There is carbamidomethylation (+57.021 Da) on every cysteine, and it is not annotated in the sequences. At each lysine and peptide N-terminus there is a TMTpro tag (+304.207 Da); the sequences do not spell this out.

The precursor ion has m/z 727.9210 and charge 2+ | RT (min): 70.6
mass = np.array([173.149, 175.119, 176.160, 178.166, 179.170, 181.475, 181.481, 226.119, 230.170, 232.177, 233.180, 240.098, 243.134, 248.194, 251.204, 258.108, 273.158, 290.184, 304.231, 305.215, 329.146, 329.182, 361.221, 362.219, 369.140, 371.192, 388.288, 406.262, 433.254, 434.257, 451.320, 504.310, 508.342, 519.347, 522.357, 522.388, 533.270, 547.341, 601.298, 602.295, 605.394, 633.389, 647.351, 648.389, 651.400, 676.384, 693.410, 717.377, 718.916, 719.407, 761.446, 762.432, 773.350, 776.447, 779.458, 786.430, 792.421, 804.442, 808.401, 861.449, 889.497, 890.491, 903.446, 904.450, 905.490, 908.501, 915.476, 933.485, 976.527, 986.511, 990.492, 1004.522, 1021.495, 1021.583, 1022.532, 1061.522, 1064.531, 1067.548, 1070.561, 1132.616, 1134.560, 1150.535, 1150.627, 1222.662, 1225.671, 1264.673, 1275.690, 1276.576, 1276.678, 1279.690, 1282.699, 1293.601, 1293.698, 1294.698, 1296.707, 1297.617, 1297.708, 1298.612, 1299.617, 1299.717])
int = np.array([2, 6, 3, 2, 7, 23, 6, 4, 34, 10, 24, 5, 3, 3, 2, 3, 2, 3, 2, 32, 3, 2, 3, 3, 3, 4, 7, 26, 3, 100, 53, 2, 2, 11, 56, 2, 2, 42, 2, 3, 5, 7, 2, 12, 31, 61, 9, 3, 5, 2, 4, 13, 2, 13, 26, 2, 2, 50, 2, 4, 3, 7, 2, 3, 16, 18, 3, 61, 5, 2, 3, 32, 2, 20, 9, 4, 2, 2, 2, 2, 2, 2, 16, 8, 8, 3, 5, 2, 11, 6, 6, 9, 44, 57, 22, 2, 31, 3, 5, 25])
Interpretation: ELEQEAK - near certain
Mods: only the fixed ones
Chemical formula: C51[13C]14H109N11[15N]4O21
Calculated mass: 1453.8274 Da
Residues the ladder does not order: none
Peak identities: 434.257 = b1, 933.485 = b5, 676.384 = b3, 522.357 = y2, 451.320 = y1, 804.442 = b4, 547.341 = b2, 1004.522 = b6, 305.215 = whole tag, 651.400 = y3, 779.458 = y4, 406.262 = a1, 1021.583 = y6, 908.501 = y5, 905.490 = a5, 762.432 = y4-NH3, 776.447 = a4, 648.389 = a3, 519.347 = a2, 633.389 = y3-H2O, 890.491 = y5-H2O, 976.527 = a6, 718.916 = precursor-H2O^2+, 240.098 = int. EQ-H2O, 761.446 = y4-H2O, 371.192 = int. LEQ, 258.108 = int. EQ, 915.476 = b5-H2O, 329.146 = int. QEA, 243.134 = int. LE, 986.511 = b6-H2O, 786.430 = b4-H2O, 719.407 = precursor-NH3^2+

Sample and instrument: Species in the dataset: Homo sapiens and Mus musculus. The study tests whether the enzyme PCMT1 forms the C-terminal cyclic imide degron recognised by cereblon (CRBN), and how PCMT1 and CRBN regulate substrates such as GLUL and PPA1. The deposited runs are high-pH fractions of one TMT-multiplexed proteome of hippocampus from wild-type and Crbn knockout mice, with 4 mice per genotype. Conditions of this sample: run type: fraction series; material: hippocampus; tmt channels: wild type and Crbn knockout mice (4 each); fraction: 7. Proteolytic enzyme: trypsin. Data were collected with HCD fragmentation on Orbitrap Eclipse.